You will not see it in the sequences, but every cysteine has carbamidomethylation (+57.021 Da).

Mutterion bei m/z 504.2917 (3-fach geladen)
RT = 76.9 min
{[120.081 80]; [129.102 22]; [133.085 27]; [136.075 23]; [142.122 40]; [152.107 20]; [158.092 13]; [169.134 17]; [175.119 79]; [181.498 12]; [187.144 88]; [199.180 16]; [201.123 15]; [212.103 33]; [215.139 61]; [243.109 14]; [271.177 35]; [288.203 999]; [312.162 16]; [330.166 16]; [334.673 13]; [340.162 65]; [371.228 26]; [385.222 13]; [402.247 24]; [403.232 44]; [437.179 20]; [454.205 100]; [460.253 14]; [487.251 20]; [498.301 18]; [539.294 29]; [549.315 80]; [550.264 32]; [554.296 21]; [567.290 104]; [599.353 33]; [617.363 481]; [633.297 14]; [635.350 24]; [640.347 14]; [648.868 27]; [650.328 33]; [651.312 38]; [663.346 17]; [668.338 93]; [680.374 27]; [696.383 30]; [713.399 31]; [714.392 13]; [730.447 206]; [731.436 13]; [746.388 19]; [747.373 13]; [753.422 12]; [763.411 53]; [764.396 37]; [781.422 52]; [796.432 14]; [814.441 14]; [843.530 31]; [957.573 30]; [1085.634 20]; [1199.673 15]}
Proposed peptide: LTPNQNLILTDIR
Assignment confidence: moderate, 70%
Other possibilities: LTPNQNIILTDIR (very weak, 30%)
Assigned peaks (best match): y2 at 288.203, y5 at 617.363, y6 at 730.447, internal PNQNL at 567.290, internal PNQN at 454.205, b6 at 668.338, a2 at 187.144, y1 at 175.119, internal PNQ at 340.162, b2 at 215.139, b7-18 at 763.411, b7 at 781.422, y3 at 403.232, b6-17 at 651.312, b7-17 at 764.396, y2-17 at 271.177, internal PN at 212.103, y5-18 at 599.353, b6-18 at 650.328, y7 at 843.530, y8 at 957.573, y11^2+ at 648.868, internal PNQNLI at 680.374, b5 at 554.296, y9 at 1085.634, y4-17 at 487.251, internal LTD at 330.166, y10 at 1199.673, a6 at 640.347, internal NQ at 243.109, y1-17 at 158.092, y3-18 at 385.222, a7 at 753.422

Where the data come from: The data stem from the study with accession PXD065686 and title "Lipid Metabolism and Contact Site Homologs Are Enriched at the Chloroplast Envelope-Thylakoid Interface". Species of origin: Lathyrus oleraceus. Experimental condition: material: chloroplast membrane fraction; extract: sucrose gradient membrane fraction, in-gel tryptic digest. Peptides were generated by digestion with trypsin. MS used: Orbitrap Eclipse.